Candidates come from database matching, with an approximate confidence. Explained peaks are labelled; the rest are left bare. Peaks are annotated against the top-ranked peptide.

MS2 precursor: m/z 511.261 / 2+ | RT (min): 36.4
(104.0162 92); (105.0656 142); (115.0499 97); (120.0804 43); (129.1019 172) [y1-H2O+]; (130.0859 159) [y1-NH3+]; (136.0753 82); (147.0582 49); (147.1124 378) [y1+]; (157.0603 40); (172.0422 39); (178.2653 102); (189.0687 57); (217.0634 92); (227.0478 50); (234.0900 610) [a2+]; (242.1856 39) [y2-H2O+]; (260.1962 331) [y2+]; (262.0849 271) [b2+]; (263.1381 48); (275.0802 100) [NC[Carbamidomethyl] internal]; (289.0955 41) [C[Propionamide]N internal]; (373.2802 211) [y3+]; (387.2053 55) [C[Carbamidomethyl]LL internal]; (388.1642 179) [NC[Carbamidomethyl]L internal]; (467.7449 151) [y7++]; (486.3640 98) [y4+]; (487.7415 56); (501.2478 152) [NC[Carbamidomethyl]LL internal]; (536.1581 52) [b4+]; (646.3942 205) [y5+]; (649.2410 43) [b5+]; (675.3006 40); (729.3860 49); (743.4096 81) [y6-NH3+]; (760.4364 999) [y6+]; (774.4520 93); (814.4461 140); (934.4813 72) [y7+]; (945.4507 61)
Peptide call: SC[Propionamide]NC[Carbamidomethyl]LLLK
Match probability: 0.90
Mods: propionamide on C2 and carbamidomethylation on C4
Formula: C42H76N12O13S2
Calculated monoisotopic mass: 1020.5096 Da
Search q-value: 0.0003
Residues the ladder does not order: none

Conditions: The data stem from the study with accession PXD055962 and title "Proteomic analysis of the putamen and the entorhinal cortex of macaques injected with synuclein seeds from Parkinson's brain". Digest: trypsin. Mass spectrometer: Orbitrap Fusion Lumos. Fragmentation method: HCD.